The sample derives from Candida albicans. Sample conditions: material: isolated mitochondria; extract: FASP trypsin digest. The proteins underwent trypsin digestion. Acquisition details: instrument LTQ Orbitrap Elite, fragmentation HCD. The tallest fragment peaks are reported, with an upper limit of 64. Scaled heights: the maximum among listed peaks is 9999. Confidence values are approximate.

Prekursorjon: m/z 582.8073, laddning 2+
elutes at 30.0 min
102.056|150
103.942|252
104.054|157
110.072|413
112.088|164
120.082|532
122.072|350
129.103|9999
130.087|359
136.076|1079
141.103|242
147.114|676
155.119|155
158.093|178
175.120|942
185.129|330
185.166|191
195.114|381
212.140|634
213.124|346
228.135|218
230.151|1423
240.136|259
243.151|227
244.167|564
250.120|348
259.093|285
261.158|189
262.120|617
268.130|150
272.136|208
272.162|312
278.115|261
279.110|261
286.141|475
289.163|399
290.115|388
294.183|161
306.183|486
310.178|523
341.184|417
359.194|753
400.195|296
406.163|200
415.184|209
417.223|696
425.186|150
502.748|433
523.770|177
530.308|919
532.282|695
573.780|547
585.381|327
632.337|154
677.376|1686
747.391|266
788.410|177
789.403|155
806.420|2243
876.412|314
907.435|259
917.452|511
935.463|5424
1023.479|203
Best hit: TKEEFLQNR
Chance of being right: 99%
Error: +5.6 ppm | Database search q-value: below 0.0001 | Organism: Candida albicans | Observed mass: 1163.600 Da
What each peak is: 102.056 E immonium, 112.088 R-NH3 immonium, 120.082 F immonium, 158.093 y1-NH3, 175.120 y1, 212.140 b2-H2O, 213.124 b2-NH3, 230.151 b2, 259.093 internal EE, 272.136 y2-NH3, 289.163 y2, 341.184 b3-H2O, 359.194 b3, 400.195 y3-NH3, 406.163 internal EEF, 417.223 y3, 523.770 y8-NH3 2+, 530.308 y4, 532.282 y8 2+, 677.376 y5, 788.410 y6-H2O, 806.420 y6, 917.452 y7-H2O, 935.463 y7